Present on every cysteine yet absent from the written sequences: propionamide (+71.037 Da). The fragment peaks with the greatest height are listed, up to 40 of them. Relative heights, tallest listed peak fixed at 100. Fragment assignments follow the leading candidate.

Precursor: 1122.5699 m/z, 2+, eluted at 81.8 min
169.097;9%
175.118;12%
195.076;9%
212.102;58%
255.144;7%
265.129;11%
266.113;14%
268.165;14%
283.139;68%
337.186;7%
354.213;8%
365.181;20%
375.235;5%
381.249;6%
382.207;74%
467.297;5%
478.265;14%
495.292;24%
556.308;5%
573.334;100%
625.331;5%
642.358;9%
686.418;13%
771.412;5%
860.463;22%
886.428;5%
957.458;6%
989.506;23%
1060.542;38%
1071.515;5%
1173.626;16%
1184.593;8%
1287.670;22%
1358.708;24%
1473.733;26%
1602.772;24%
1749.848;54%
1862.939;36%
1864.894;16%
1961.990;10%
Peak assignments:
y1	175.118
y3	375.235
y5	573.334
y6	686.418
y7	860.463
y8	989.506
y9	1060.542
y10	1173.626
y11	1287.670
y12	1358.708
y13	1473.733
y14	1602.772
y15	1749.848
y16	1862.939
y17	1961.990
b2	212.102
b3	283.139
b4	382.207
b5	495.292
b6	642.358
b8	886.428
b9	957.458
b10	1071.515
b11	1184.593
y5-NH3	556.308
b2-NH3	195.076
b3-H2O	265.129
b3-NH3	266.113
b4-NH3	365.181
b5-NH3	478.265
b6-NH3	625.331
a3	255.144
a4	354.213
a5	467.297
internal PA	169.097
internal PAV	268.165
internal PAVI	381.249
Best candidate: NPAVIFEDANLAECIPTTVR
Reliability: 99%
Not ruled out: nothing close
Modifications: only the fixed ones | Calculated monoisotopic mass: 2243.1256 Da | Precursor mass error: -0.2 ppm | Explained intensity: 97% | Cleavages seen: 16 of 19 | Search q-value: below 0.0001 | Organism: Bos taurus | Measured neutral mass: 2243.125 Da | Order taken from the database: N1-P2, P16-T17, T18-V19

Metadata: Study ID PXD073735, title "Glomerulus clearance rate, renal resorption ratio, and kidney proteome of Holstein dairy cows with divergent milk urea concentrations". Sample source (organism): Bos taurus. The sample: strain: German Holstein; material: kidney cortex and medulla; medium: total mixed ration, 15% crude protein. Digestion protease: trypsin. Measured on Q Exactive HF.